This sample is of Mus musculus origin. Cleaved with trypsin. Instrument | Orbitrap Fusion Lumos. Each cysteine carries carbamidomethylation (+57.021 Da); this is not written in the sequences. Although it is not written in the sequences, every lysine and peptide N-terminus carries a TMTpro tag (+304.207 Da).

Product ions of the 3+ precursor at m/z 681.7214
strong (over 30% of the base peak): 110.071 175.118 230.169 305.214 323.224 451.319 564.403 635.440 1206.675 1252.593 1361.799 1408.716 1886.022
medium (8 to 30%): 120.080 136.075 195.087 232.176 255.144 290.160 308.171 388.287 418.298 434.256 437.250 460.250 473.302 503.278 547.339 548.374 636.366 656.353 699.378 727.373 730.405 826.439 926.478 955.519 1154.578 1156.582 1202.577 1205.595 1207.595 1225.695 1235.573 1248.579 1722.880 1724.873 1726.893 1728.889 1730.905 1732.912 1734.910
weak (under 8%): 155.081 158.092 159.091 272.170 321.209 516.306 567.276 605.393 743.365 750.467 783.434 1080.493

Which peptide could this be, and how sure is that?
- PAYFQRPEN[Deamidated]ALK (confidence 99%)

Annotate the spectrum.
120.080 [imm. F], 136.075 [imm. Y], 305.214 [cleaved tag], 451.319 [y1], 473.302 [b2], 564.403 [y2], 635.440 [y3], 636.366 [b3], 750.467 [y4], 783.434 [b4], 1408.716 [b9]

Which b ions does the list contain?
b2, b3, b4 and b9.

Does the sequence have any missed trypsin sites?
No.

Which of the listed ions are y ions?
y1, y2, y3 and y4.

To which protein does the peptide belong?
Eukaryotic translation initiation factor 3 subunit A (Eif3a, P23116), residues 2 to 13.